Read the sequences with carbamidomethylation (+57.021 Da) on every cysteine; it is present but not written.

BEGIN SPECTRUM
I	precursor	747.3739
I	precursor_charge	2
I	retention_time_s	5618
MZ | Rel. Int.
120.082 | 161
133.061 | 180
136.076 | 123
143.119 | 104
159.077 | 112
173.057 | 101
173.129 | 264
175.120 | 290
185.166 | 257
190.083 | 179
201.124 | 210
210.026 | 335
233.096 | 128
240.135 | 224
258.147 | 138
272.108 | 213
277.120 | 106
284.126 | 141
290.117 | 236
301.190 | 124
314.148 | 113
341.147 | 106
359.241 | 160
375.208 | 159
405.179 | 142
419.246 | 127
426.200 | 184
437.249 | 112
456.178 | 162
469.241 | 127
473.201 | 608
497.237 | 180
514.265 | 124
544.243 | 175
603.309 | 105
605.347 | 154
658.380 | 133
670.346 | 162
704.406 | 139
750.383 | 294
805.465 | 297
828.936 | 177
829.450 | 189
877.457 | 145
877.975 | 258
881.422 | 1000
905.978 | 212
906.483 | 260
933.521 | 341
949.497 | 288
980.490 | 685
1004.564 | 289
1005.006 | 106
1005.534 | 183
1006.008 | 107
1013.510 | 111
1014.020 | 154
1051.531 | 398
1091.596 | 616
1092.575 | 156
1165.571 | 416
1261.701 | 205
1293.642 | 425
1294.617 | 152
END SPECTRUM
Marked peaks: 120.082: imm(F), 173.129: a2, 175.120: y1, 201.124: b2, 240.135: b3-H2O, 258.147: b3, 314.148: GANA internal, 359.241: y3, 426.200: b5-NH3, 497.237: b6-NH3, 514.265: b6, 603.309: y5, 750.383: y6, 881.422: y7, 980.490: y8, 1051.531: y9, 1165.571: y10, 1293.642: y12
Sequence: VTGANAVMFEDLAR
Confidence: 99%
Mods: none
Theoretical neutral mass: 1492.7344 Da
Precursor error: -0.8 ppm
Matched intensity: 38%
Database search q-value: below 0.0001
Order not shown by the fragments: V1-T2, E10-D11, L12-A13
Apparently also in the isolation window: MTGLSAQTVSVIMR, charge 2, m/z 747.40; its peaks: 233.096: b2, 290.117: b3, 419.246: y3, 605.347: y5, 805.465: y7, 933.521: y8, 1004.564: y9, 1091.596: y10, 1261.701: y12

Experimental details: Digestion was done with trypsin. The instrument was Q Exactive.